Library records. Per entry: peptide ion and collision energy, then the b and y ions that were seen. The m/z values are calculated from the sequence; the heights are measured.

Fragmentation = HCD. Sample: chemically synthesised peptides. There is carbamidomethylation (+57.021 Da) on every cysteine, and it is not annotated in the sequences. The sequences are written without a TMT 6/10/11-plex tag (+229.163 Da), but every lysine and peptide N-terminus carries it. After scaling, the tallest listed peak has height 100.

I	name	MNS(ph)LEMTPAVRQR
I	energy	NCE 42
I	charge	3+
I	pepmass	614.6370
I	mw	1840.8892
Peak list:
* 175.119 91 y1
* 279.677 4 y4++
* 303.178 27 y2
* 361.211 46 b1
* 363.722 82 y6++
* 414.246 14 y7++
* 459.279 7 y3
* 475.254 50 b2
* 479.766 43 y8++
* 544.287 100 y9++
* 558.347 8 y4
* 600.830 15 y10++
* 629.384 38 y5
* 726.437 59 y6
* 827.485 11 y7
* 884.379 14 b5
* 958.525 8 y8
//

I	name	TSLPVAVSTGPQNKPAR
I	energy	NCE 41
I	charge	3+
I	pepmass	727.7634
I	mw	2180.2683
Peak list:
* 172.108 2 y3++
* 175.119 27 y1
* 246.156 1 y2
* 331.218 30 b1
* 343.209 15 y3
* 418.250 75 b2
* 520.314 2 y7++
* 531.334 100 b3
* 548.825 1 y8++
* 628.387 9 b4
* 700.467 6 y4
* 727.455 30 b5
* 798.492 17 b6
* 814.510 3 y5
* 897.561 2 b7
* 1039.621 5 y7
* 1096.642 9 y8
* 1197.690 4 y9
* 1284.722 9 y10
* 1383.791 3 y11
* 1454.828 3 y12
* 1650.949 2 y14
//

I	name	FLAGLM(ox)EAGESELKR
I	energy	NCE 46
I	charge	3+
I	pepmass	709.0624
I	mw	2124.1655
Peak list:
* 175.119 49 y1
* 266.692 1 y2++
* 323.234 10 y3++
* 377.239 84 b1
* 387.755 7 y4++
* 431.271 16 y5++
* 490.323 51 b2
* 495.793 3 y6++
* 524.303 5 y7++
* 532.377 5 y2
* 559.822 18 y8++
* 561.360 42 b3
* 618.381 100 b4
* 624.343 6 y9++
* 645.461 9 y3
* 731.465 42 b5
* 861.536 12 y5
* 990.578 3 y6
* 1047.600 14 y7
* 1118.637 14 y8
* 1247.679 8 y9
//

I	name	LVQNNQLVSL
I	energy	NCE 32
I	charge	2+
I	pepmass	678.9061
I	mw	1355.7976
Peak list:
* 132.102 10 y1
* 219.134 42 y2
* 318.202 8 y3
* 343.254 25 b1
* 431.286 2 y4
* 442.323 63 b2
* 570.381 58 b3
* 684.424 37 b4
* 798.467 31 b5
* 926.526 100 b6
* 1039.610 50 b7
* 1138.678 15 b8
//

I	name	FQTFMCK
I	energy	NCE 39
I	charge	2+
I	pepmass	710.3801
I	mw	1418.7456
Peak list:
* 376.276 100 y1
* 377.239 45 b1
* 505.297 44 b2
* 536.306 47 y2
* 606.345 25 b3
* 667.347 36 y3
* 753.413 22 b4
* 814.415 34 y4
* 884.454 21 b5
* 915.463 33 y5
* 1043.521 28 y6
* 1044.484 18 b6
//

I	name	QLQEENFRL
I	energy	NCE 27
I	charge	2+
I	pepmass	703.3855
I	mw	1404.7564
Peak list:
* 288.203 5 y2
* 358.229 65 b1
* 435.271 6 y3
* 471.313 34 b2
* 549.314 35 y4
* 599.371 24 b3
* 637.838 100 b8++
* 678.357 43 y5
* 728.414 44 b4
* 807.400 11 y6
* 857.457 40 b5
* 935.458 22 y7
* 971.500 22 b6
* 1048.542 34 y8
* 1118.568 8 b7
//